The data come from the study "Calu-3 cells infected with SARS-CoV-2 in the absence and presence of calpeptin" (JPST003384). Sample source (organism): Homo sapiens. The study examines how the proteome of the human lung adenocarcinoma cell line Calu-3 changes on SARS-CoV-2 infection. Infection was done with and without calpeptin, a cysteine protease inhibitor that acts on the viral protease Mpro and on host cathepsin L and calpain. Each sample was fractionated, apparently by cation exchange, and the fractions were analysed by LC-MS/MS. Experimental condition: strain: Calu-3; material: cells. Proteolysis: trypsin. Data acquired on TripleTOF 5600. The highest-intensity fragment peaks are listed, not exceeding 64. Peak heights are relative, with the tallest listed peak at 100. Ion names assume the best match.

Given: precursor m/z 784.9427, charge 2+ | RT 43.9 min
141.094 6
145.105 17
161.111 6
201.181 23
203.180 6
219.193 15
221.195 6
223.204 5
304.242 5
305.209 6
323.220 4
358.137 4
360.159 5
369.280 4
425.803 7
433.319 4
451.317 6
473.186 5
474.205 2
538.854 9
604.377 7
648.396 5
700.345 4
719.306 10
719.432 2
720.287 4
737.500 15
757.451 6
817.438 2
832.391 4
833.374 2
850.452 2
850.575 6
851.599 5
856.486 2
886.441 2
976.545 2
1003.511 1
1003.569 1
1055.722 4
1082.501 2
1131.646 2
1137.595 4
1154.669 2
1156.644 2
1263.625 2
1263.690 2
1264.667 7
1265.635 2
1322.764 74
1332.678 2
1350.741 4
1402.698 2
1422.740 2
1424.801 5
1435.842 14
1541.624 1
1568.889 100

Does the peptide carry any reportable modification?
Yes, list an iTRAQ 8-plex tag on the N-terminus and an iTRAQ 8-plex tag on K1.

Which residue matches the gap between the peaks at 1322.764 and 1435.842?
Difference 113.078, in line with leucine or isoleucine (L/I) (residue mass 113.084).

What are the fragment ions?
- y6, 719.306
- y7 +L, 832.391
- b1 +(itraq8)-K(itraq8), 737.500
- b4++ +LPE, 538.854
- b5++ +M, 604.377
- b6 +D, 1322.764
- b7 +I, 1435.842
- prec, 1568.889
- int. MDI, 360.159

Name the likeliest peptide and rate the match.
(itraq8)-K(itraq8)LPEMDID (high, 95%)